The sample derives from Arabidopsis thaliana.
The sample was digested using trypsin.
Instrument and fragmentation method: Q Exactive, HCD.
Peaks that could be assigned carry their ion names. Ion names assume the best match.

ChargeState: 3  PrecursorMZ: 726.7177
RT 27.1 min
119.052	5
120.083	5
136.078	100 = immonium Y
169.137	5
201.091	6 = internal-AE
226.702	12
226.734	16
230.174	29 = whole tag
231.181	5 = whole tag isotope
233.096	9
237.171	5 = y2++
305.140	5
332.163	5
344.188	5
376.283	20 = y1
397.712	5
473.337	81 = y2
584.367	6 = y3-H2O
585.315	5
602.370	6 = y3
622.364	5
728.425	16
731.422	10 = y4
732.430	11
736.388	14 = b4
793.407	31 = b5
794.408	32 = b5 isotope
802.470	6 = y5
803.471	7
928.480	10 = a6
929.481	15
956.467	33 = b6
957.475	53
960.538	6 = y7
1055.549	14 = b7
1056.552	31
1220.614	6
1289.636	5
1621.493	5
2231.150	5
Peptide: (tmt)-YEVDGYVYSAAEEPK(tmt), firm, 99%
Intensity explained: 64%
Cleavages seen: 10 of 14
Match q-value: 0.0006
Neutral mass: 2177.131 Da